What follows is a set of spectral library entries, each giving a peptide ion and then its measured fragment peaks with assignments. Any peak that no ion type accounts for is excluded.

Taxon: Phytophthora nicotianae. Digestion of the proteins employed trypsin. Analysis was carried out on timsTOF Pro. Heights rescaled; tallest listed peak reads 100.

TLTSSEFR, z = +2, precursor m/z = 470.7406
> 322.189	1 <y2>
> 411.213	1 <y7-H2O++>
> 420.220	1 <y7++>
> 451.223	2 <y3>
> 538.267	11 <y4>
> 625.298	24 <y5>
> 708.333	6 <y6-H2O>
> 709.324	1 <y6-NH3>
> 726.345	100 <y6>
Confidence in the match: 99%

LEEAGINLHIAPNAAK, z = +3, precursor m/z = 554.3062
> 243.134	4 <b2>
> 500.279	29 <y5>
> 571.323	25 <y6>
> 684.405	13 <y7>
> 700.889	15 <y14-H2O++>
> 709.348	3 <b7-H2O>
> 765.411	11 <y15-H2O++>
> 821.463	29 <y8>
> 934.548	6 <y9>
> 977.498	5 <b9>
> 1048.590	30 <y10>
> 1218.698	49 <y12>
> 1289.736	71 <y13>
> 1418.780	100 <y14>
> 1547.822	50 <y15>
Confidence in the match: 99%